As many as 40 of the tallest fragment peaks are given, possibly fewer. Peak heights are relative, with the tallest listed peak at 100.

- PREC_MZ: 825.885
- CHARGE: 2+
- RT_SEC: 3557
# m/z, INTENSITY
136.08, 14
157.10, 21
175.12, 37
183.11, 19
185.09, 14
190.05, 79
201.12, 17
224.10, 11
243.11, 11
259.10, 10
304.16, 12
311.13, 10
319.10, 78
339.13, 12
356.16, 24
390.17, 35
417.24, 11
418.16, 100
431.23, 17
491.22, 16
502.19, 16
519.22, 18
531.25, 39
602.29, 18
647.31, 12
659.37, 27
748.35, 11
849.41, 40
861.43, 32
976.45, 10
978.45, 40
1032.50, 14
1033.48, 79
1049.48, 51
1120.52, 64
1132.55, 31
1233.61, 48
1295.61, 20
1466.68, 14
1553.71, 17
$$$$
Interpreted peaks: 175.12: y1; 304.16: y2; 417.24: y3; 659.37: y5; 861.43: y7; 976.45: y8; 1033.48: y9; 1132.55: y10; 1295.61: y11; 1466.68: y13; 1553.71: y14; 185.09: b2; 356.16: b4; 519.22: b5; 224.10: b3-H2O; 339.13: b4-NH3; 502.19: b5-NH3; 157.10: a2; 491.22: a5; 259.10: internal SGN; 136.08: Y immonium
ID: PSGNYVGDSDLQ(+0.98)LER
Estimated confidence: high
PTMs: deamidation on Q12
Chemical formula: C69H107N19O28
Calculated monoisotopic mass: 1649.7533 Da
Cleavages seen: 11 of 14
Protein match: Tubulin beta-3 chain (TUBB3, Q13509)
Location: 32-46
Organism: Homo sapiens
Precursor neutral mass: 1649.755 Da
Residues the ladder does not order: G3-N4, S9-D10, L11-Q12

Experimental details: Sample organism: Homo sapiens. Sample details: clinical group: histologically normal; time: fetal; material: brain; extract: basic reversed-phase peptide fractionation; method: basic reversed-phase fractionation, LTQ Orbitrap Elite; fraction: 05. Method used for fragmentation: HCD.